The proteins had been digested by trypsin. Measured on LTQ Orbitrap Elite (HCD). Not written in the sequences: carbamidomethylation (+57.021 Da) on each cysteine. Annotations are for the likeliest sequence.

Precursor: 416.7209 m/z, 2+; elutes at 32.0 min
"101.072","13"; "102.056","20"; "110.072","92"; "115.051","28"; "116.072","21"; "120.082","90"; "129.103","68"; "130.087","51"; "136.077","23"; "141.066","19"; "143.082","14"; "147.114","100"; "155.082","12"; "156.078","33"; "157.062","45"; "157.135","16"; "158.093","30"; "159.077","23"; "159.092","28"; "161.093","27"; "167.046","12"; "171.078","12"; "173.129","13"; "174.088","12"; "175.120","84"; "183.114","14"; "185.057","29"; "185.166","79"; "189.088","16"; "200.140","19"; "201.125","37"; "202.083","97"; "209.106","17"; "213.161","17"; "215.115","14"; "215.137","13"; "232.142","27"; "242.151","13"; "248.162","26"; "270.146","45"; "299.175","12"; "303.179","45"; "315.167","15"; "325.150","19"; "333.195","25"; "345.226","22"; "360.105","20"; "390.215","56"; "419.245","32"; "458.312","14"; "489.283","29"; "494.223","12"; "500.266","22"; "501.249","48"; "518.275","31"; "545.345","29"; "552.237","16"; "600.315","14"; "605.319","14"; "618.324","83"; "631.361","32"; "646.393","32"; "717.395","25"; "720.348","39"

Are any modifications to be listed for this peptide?
Negative.

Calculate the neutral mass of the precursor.
M = (m/z − 1.00728) × 2 = 831.427 Da.

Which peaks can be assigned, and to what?
147.114: y1 +K; 333.195: y2 +W; 390.215: y3 +G; 518.275: y4 +Q; 631.361: y5 +I; 202.083: b2 +SN; 315.167: b3 +I; 129.103: y1-H2O; 130.087: y1-NH3; 500.266: y4-H2O; 501.249: y4-NH3; 185.057: b2-NH3; 174.088: a2; 299.175: int(IQG); 101.072: imm(Q); 159.092: imm(W)

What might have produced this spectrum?
1. SNIQGWK: 99%